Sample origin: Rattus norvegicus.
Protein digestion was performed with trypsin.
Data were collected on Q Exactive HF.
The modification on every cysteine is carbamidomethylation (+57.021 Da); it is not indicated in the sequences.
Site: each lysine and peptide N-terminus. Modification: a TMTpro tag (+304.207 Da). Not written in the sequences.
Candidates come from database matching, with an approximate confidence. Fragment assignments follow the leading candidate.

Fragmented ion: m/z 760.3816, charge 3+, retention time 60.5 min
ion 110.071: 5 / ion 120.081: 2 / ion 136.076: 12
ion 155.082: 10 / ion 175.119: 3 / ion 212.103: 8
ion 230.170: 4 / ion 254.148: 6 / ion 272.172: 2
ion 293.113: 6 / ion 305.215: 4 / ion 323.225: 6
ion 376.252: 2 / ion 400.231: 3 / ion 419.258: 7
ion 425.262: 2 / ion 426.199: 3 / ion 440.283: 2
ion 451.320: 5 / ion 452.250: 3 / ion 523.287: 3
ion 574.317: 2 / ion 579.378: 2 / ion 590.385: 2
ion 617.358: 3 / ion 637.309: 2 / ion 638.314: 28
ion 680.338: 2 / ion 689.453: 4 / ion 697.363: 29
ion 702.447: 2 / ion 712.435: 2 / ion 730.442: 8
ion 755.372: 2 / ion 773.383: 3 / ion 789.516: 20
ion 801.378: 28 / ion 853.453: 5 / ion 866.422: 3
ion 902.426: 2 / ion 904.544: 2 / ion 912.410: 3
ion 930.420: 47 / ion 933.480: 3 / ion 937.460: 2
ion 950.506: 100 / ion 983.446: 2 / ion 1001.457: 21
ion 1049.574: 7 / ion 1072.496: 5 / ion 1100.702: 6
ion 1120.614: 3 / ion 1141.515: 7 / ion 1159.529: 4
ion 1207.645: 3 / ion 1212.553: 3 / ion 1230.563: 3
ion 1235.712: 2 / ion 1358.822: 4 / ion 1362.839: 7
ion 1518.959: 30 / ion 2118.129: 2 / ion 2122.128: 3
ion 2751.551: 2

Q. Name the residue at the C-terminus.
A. R, that is, arginine.

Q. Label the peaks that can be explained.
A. y1 = 175.119, y2 = 272.172, y3 = 400.231, y6 = 697.363, y8 = 853.453, y9 = 950.506, y10 = 1049.574, y11 = 1120.614, y12 = 1207.645, b1 = 452.250, b2 = 523.287, b3 = 638.314, b4 = 801.378, b5 = 930.420, b6 = 1001.457, b7 = 1072.496, b8 = 1159.529, b9 = 1230.563, y6-NH3 = 680.338, y9-NH3 = 933.480, b3-CH4SO = 574.317, b5-CH4SO = 866.422, b5-H2O = 912.410, b6-CH4SO = 937.460, b6-H2O = 983.446, b8-H2O = 1141.515, b9-H2O = 1212.553, a4 = 773.383, a5 = 902.426, internal PG = 155.082, internal VPG = 254.148, internal YE = 293.113, internal PAEQ = 426.199, imm. Y = 136.076, intact tag = 305.215

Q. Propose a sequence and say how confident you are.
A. M[+15.9949]ADYEAASAVPGVPAEQPR
How sure: firm, 99%

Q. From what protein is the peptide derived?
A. Mitochondrial import inner membrane translocase subunit Tim10 B (Timm10b, Q9R1B1), residues 76 to 94.

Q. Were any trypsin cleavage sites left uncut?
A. Missed sites: 0.

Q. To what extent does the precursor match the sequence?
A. Since the calculated m/z is 760.3814, the error works out to +0.2 ppm.